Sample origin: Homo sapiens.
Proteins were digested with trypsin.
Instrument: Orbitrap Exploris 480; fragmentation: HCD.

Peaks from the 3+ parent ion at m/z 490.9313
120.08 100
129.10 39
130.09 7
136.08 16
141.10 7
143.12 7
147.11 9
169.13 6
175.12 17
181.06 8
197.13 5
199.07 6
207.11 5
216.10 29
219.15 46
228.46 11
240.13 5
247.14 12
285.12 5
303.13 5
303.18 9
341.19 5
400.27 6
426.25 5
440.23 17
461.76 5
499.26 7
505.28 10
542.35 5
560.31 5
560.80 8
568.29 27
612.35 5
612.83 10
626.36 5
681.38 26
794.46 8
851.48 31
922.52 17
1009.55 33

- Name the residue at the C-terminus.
  Arginine, R.

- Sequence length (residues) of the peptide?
  Residues: 13.

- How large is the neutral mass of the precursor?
  1469.772 Da, i.e. (m/z − 1.00728) × 3.

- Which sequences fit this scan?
  VFSQSAGLIQHQR [0.99]

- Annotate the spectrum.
  175.12: y1
303.18: y2
440.23: y3
568.29: y4
681.38: y5
341.19: y5^2+
794.46: y6
851.48: y7
426.25: y7^2+
922.52: y8
461.76: y8^2+
1009.55: y9
505.28: y9^2+
612.83: y11^2+
247.14: b2
560.31: y10-H2O^2+
560.80: y10-NH3^2+
219.15: a2
216.10: int SQ
285.12: int SQS-H2O
303.13: int SQS
120.08: imm F

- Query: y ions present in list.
  y1, y2, y3, y4, y5, y6, y7, y8, y9 and y11.

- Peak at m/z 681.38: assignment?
  m/z 681.38 = y5; the last 5 residues (IQHQR), charge 1+.

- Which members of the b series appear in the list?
  b2.